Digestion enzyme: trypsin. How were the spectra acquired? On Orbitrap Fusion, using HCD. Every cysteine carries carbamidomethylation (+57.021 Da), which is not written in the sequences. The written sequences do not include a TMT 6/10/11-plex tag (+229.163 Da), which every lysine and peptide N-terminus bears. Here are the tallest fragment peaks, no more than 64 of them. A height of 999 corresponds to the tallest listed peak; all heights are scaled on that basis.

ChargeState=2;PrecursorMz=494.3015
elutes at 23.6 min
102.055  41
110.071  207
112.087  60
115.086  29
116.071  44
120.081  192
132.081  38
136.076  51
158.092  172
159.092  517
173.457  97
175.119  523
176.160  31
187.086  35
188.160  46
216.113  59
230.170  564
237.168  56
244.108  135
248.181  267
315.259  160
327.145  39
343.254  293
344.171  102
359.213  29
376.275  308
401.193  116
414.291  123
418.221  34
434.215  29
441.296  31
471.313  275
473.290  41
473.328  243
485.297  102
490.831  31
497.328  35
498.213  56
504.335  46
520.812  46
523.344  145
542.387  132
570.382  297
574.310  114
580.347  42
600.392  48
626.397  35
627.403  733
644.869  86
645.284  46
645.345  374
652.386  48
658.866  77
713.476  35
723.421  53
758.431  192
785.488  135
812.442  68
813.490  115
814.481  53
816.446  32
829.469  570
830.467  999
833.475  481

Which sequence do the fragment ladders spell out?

The uncharged mass of the precursor at m/z 494.3015 (2+) is 986.588 Da.

y series, read from the C-terminus, beginning at water plus a proton (19.018):
y1 175.119: +156.101 = R
y3 418.221: +243.102 = maybe D + Q, or E + N, or G + W; order not shown
y(n) 574.310: +156.089 = maybe R, or G + V; order not shown
y(n) 645.345: +71.035 = A
Between the last y ion and the whole peptide (MH+): 342.25 = L/I with the terminal +229.16

b-ion series, N-terminus onward, starting at 1.007 (a proton):
b1 343.254: +342.247 = L/I with the terminal +229.16
b2 414.291: +71.037 = A
b3 471.313: +57.022 = G
b4 570.382: +99.069 = V
b5 627.403: +57.021 = G
b6 813.490: +186.087 = W
From: last b ion; to: whole peptide (MH+ - H2O); difference: 156.10 = R

The peptide matched here is LAGVGWR; its mass is calculated as 986.586 Da. Caveat: nothing in these steps tells L from I.

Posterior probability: 0.98
Peak assignments: {"175.119": "y1 +R", "418.221": "y3 +GW", "574.310": "y5 +GV", "645.345": "y6 +A", "343.254": "b1 +L", "414.291": "b2 +A", "471.313": "b3 +G", "570.382": "b4 +V", "627.403": "b5 +G", "813.490": "b6 +W", "158.092": "y1-NH3", "344.171": "y2-NH3", "401.193": "y3-NH3", "315.259": "a1", "542.387": "a4", "785.488": "a6", "485.297": "precursor-H2O(2+)", "112.087": "imm. R-NH3", "159.092": "imm. W", "230.170": "intact tag"}